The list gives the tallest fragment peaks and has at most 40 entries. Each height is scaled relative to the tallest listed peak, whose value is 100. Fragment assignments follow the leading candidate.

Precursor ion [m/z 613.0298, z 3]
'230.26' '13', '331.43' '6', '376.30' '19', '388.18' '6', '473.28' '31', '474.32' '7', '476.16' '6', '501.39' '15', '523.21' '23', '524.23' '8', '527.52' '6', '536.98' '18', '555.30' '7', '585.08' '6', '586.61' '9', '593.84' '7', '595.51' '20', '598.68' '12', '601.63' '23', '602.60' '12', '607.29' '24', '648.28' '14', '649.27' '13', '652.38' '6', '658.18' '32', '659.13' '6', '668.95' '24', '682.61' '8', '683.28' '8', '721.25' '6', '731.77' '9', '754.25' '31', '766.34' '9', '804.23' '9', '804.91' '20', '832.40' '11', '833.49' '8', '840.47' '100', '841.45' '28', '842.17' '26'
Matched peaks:
376.30	y1 +K[TMT6plex]
473.28	y2 +P
595.51	y8(2+)
668.95	y9(2+) +F
754.25	y11(2+) +GI
388.18	b2 +[TMT6plex]-TG
501.39	b3 +I
648.28	b4 +F
832.40	b6 +PS
555.30	b8(2+) +NY
683.28	b10(2+) +VR
731.77	b11(2+) +P
607.29	precursor-18(3+)
474.32	y2 13C
833.49	b6 13C
Assignment: [TMT6plex]-TGIFPSNYVRPK[TMT6plex]
Confidence: firm
Close rivals: none
PTMs: a TMT 6/10/11-plex tag on the N-terminus and a TMT 6/10/11-plex tag on K12 | Theoretical neutral mass: 1836.0663 Da | Mass error: +0.7 ppm | Cleavages seen: 8 of 11 | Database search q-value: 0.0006 | Observed mass: 1836.068 Da | Residues whose order the peaks leave open: P5-S6, N7-Y8, V9-R10

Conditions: The study's record names Homo sapiens and Mus musculus. The study asks how the CTLH (GID) ubiquitin ligase complex, directed by YPEL5, eliminates RNA-regulatory proteins during late erythropoiesis. These runs are the 12 basic reversed-phase fractions of one TMT-multiplexed proteomics experiment on sorted blood reticulocytes, apparently comparing mice deficient in UBE2H or MAEA (CTLH pathway components) with controls. Experimental condition: material: sorted blood reticulocytes; method: TMT multiplexed, SPS-MS3 with FAIMS; fraction: BPRP fraction 08. Protein cleavage by trypsin. The fragments were produced by CID. MS2 resolution: low (0.5 m/z tolerance).